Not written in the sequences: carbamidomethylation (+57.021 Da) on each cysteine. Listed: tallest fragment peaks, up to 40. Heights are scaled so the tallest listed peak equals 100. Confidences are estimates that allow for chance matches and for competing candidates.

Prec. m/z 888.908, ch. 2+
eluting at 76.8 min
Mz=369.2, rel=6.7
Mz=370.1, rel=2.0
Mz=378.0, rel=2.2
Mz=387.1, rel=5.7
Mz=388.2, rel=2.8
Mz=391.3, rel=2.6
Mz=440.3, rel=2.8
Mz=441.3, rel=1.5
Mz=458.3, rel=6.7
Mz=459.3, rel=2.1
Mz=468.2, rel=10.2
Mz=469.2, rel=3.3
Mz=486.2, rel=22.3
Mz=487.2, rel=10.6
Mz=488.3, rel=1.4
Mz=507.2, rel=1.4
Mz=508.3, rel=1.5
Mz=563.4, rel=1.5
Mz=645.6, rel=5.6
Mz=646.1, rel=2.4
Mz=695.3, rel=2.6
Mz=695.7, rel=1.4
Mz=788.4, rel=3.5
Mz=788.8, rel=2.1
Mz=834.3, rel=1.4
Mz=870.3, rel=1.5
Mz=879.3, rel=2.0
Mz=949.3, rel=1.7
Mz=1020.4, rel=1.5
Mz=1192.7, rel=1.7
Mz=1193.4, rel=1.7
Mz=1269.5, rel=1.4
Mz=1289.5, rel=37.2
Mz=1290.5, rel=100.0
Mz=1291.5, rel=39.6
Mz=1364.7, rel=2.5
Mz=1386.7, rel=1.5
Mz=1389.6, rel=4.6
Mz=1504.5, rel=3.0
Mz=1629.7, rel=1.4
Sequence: IGEITENM(ox)FYTAPM(ox)K
Est. probability: 0.90
Other possibilities: none in contention
Mods: oxidation on M8 and oxidation on M14 | Calculated monoisotopic mass: 1775.8110 Da | Intensity explained: 10% | Backbone bonds with an ion: 3 of 14 | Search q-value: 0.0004 | From protein: Uncharacterized protein (AB1Y20_020492, A0AB34JZH5) | Residues: 197-211 | Neutral mass: 1775.801 Da
Identified fragments: 391.3 [y3]; 563.4 [y5]; 1364.7 [y11]; 1386.7 [b12]; 486.2 [a5]

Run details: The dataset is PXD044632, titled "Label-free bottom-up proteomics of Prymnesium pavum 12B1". The material is from Prymnesium parvum. Recorded for this sample: strain: 12B1; material: lyophilized cell pellet; extract: tryptic peptides (urea/SDS lysate). Proteins were digested with trypsin. Spectra from Orbitrap Fusion, fragmentation method CID. Fragment m/z values are accurate only to about 0.5.